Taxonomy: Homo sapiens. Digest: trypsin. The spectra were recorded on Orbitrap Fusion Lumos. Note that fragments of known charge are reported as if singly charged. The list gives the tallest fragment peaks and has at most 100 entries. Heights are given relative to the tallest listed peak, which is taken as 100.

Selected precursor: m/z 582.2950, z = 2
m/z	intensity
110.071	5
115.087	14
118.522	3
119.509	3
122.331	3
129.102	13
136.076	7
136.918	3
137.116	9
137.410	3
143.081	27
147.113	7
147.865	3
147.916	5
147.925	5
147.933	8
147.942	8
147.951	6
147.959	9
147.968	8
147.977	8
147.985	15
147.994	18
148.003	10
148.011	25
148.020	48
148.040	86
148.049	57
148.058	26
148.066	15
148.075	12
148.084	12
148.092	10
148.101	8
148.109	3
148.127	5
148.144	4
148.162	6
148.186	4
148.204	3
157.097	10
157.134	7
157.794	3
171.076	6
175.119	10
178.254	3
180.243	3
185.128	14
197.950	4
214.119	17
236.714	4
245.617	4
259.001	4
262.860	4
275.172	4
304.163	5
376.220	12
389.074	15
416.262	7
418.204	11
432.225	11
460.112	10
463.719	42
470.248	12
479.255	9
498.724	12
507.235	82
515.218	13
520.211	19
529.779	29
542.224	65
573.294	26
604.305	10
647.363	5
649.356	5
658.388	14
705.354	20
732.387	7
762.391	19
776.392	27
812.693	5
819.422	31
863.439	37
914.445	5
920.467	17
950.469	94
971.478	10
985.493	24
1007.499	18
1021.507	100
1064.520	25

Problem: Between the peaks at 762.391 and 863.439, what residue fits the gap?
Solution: The step is 101.048; threonine (T) has residue mass 101.048 and matches it.

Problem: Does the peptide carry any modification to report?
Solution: Yes, record a heavy SILAC label on K9 and a heavy SILAC label on R10.

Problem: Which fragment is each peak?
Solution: 115.09 is a2; 136.08 is Y immonium; 143.08 is b2; 185.13 is y1; 214.12 is b3; 432.23 is y6^2; 573.29 is p-H2O^2; 647.36 is y4; 762.39 is y5; 863.44 is y6; 950.47 is y7; 1021.51 is y8

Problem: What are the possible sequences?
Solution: AAASTDYYK(+8.01)R(+10.01)
Match confidence: 99%
Other contenders: n/a

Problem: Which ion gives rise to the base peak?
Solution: The m/z 1021.507 peak is y8, meaning the last 8 residues (ASTDYYKR), charge 1+.

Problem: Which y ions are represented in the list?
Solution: y1, y4, y5, y6, y7 and y8.

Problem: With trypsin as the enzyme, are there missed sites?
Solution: No site was missed.

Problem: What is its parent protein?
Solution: Pyruvate dehydrogenase E1 component subunit alpha, somatic form, mitochondrial (PDHA1, P08559), residues 236 to 245.